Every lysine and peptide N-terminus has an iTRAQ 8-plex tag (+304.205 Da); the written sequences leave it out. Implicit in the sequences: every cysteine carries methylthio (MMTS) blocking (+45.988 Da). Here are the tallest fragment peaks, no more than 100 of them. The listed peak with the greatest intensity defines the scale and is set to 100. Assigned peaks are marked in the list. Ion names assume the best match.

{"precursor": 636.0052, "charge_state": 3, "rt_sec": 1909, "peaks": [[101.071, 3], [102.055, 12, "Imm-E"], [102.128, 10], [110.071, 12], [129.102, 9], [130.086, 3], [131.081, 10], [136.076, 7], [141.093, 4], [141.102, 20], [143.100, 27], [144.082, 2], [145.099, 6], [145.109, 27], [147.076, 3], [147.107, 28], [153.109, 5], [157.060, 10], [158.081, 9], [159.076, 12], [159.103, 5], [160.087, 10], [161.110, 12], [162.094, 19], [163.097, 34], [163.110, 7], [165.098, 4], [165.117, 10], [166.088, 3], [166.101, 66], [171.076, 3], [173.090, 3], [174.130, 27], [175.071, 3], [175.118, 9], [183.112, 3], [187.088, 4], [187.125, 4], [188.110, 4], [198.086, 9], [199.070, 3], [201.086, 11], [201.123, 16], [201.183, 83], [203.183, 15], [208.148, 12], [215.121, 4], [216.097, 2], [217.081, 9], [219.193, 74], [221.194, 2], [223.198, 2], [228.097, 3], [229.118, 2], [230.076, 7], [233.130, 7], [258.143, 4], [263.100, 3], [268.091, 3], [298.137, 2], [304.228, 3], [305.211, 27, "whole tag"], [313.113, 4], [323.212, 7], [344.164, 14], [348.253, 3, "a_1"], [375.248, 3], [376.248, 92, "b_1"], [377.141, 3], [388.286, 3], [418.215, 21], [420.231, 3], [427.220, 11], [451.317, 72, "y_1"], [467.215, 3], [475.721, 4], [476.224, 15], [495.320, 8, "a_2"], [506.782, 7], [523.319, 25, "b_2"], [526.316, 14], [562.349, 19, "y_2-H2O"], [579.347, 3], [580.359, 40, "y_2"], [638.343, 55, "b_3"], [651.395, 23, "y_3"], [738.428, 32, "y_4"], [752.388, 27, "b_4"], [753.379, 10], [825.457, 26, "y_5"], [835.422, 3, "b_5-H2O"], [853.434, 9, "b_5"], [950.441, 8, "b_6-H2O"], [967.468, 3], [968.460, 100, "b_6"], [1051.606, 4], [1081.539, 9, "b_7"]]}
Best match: AFDNTDLSSAEK (prob. 99%)
Calculated monoisotopic mass: 1904.9941 Da
Precursor mass error: -0.2 ppm
Bonds covered: 11 of 11
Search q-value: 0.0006
Protein: RWD domain-containing protein 2B (Rwdd2b, A0A0V1G5Q5)
Precursor neutral mass: 1904.994 Da
Residues whose order the peaks leave open: none

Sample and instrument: The sample was sourced from Trichinella pseudospiralis. Conditions of this sample: material: excretory-secretory products of muscle larvae; time: muscle larva stage; isolates mixed: USA, Australia, Russia (2 channels each). The sample was digested using trypsin. Acquisition was done on Q Exactive.